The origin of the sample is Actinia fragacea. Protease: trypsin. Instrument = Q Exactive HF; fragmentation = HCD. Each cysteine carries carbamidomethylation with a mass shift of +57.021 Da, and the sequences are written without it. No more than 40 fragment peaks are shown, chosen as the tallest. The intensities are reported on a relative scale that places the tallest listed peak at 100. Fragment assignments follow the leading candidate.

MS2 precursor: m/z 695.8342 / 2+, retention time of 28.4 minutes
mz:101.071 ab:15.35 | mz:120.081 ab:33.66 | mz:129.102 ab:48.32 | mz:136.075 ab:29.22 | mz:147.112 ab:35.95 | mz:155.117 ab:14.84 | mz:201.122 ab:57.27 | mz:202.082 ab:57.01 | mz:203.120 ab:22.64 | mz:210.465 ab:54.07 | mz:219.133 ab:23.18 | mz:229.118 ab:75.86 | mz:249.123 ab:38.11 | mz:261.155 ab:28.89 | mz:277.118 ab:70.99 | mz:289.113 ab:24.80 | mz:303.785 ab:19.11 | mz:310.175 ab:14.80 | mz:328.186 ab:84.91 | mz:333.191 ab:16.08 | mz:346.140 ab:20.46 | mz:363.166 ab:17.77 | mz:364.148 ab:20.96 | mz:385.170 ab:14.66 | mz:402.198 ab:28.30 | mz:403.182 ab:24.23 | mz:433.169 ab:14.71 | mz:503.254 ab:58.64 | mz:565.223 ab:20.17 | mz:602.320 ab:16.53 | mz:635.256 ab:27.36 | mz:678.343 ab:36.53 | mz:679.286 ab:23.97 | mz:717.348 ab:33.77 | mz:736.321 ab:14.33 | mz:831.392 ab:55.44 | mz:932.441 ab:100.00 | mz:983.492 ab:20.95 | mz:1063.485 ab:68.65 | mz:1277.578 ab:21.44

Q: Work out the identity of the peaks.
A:
147.112,y1
261.155,y2
503.254,y4
602.320,y5
717.348,y6
831.392,y7
932.441,y8
1063.485,y9
1277.578,y11
229.118,b2
328.186,b3
129.102,y1-H2O
310.175,b3-H2O
201.122,a2
346.140,int(DVM)
101.071,imm. Q

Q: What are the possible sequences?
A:
1) LDVMTNDVNQNK | very strong